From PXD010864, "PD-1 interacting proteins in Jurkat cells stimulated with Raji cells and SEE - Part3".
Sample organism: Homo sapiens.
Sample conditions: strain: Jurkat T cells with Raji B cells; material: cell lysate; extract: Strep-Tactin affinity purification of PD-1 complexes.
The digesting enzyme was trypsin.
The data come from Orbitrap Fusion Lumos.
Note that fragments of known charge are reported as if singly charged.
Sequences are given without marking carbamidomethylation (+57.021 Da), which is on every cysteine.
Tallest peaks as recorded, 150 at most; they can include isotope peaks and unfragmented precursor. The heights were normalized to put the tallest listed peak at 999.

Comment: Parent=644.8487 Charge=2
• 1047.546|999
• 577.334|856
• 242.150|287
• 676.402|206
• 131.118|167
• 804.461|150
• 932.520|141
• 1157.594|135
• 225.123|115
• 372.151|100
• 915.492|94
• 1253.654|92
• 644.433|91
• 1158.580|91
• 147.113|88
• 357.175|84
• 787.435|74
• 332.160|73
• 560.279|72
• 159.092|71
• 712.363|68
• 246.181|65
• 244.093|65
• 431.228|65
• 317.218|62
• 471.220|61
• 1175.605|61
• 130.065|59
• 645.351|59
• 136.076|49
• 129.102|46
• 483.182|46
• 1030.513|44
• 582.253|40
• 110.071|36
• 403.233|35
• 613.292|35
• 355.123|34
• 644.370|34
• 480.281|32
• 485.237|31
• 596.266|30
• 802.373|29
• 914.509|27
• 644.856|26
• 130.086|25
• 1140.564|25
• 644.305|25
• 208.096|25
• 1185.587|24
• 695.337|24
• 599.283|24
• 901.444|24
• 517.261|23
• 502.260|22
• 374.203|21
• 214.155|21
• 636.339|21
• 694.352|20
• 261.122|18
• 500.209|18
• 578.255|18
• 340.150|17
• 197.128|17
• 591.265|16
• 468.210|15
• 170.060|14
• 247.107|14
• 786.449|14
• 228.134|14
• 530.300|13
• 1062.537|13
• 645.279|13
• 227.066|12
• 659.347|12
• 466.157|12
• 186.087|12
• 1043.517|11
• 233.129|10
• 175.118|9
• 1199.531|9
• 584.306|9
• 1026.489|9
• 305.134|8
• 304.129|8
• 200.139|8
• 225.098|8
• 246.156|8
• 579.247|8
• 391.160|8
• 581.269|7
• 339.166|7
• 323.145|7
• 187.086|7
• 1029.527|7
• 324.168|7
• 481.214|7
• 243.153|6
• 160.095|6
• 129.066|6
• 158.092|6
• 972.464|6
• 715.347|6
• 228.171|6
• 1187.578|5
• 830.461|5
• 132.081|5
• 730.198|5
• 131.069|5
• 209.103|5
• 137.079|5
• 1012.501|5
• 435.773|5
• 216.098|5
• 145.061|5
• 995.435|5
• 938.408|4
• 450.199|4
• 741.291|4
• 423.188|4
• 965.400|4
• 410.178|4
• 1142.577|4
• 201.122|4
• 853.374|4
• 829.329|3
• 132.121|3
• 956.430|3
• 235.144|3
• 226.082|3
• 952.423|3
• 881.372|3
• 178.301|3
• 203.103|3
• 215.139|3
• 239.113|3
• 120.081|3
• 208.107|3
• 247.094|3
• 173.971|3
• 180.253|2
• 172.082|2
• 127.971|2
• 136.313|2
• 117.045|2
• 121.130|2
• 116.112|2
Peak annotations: 147.113 y1 +K, 246.181 y2 +V, 317.218 y3 +A, 480.281 y4 +Y, 577.334 y5 +P, 676.402 y6 +V, 804.461 y7 +Q, 932.520 y8 +Q, 1047.546 y9 +D, 1175.605 y10 +Q, 242.150 b2 +LQ, 357.175 b3 +D, 485.237 b4 +Q, 613.292 b5 +Q, 712.363 b6 +V, 1043.517 b9 +PYA, 1142.577 b10 +V, 129.102 y1-H2O, 130.086 y1-NH3, 228.171 y2-H2O, 787.435 y7-NH3, 915.492 y8-NH3, 1029.527 y9-H2O, 1030.513 y9-NH3, 1157.594 y10-H2O, 1158.580 y10-NH3, 225.123 b2-NH3, 339.166 b3-H2O, 340.150 b3-NH3, 468.210 b4-NH3, 596.266 b5-NH3, 694.352 b6-H2O, 695.337 b6-NH3, 1026.489 b9-NH3, 214.155 a2, 636.339 parent-NH3^2, 197.128 int. VP, 200.139 int. QV-CO, 216.098 int. QD-CO, 228.134 int. QV, 233.129 int. PY-CO, 244.093 int. QD, 261.122 int. PY, 332.160 int. PYA, 372.151 int. QDQ, 431.228 int. VPYA, 471.220 int. DQQV, 500.209 int. QDQQ, 136.076 imm. Y, 137.079 imm. Y iso1, 243.153 b2 iso1
Top hit: LQDQQVPYAVK (confident, 99%)
PTMs: none; Formula: C58H93N15O18; Theoretical neutral mass: 1287.6823 Da; Protein: Chitinase-3-like protein 2 (CHI3L2, Q15782); Organism: Homo sapiens; Precursor neutral mass: 1287.683 Da; Order not shown by the fragments: none